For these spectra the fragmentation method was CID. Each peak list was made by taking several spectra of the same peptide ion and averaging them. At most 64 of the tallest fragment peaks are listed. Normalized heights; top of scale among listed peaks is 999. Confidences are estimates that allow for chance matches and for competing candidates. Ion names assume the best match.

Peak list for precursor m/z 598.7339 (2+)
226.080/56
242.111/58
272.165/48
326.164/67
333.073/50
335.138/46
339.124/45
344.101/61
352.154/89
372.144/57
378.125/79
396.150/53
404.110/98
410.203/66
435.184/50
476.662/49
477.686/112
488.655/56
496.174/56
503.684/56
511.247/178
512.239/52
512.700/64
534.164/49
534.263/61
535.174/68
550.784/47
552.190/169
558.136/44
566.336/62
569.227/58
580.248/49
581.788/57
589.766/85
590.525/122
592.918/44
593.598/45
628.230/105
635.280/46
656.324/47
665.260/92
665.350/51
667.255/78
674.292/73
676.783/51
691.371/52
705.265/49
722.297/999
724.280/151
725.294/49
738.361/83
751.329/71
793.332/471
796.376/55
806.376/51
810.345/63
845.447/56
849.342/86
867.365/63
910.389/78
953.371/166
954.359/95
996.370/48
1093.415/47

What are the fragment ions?
335.138 = y2, 552.190 = y4, 665.260 = y5, 722.297 = y6, 793.332 = y7, 953.371 = y8, 512.700 = y9(2+), 404.110 = b4, 535.174 = y4-NH3, 705.265 = y6-NH3, 226.080 = b3-H2O, 954.359 = y8 M+1

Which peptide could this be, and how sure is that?
DGAC[Carbamidomethyl]AGLGC[Carbamidomethyl]C[Carbamidomethyl]R [almost certain]

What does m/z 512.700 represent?
The ion y9(2+) accounts for m/z 512.700: the last 9 residues (ACAGLGCCR), charge 2+.

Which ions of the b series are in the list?
b4.